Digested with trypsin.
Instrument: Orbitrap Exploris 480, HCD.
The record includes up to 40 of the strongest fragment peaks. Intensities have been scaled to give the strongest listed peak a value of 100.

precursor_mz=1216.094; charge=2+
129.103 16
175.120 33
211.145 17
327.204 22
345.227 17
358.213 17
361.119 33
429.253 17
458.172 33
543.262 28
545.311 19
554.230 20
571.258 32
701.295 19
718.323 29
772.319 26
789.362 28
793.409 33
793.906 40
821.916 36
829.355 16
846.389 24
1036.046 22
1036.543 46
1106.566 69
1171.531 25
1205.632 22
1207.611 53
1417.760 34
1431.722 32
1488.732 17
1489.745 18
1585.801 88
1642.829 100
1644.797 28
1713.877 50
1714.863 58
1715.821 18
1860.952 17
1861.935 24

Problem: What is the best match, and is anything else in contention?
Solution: MDNPLFAGPGPEVGYNNLAEAVR
Conf.: high

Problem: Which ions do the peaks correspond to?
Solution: 1642.829 = y16 | 1585.801 = y15 | 1106.566 = y10 | 1713.877 = y17 | 1036.543 = y20^2 iso1 | 793.906 = y15^2 iso1 | 821.916 = y16^2 | 793.409 = y15^2 | 175.120 = y1 | 361.119 = b3 | 458.172 = b4 | 1431.722 = y13 | 571.258 = b5 | 718.323 = b6 | 789.362 = b7 | 543.262 = a5 | 846.389 = b8 | 1036.046 = y20^2 | 1205.632 = y11 | 554.230 = b5-17 | 545.311 = y5 | 701.295 = b6-17 | 1489.745 = y14 iso1 | 211.145 = int PL | 358.213 = int PLF | 345.227 = y3 | 1860.952 = y18 | 429.253 = int PLFA | 1488.732 = y14 | 829.355 = b8-17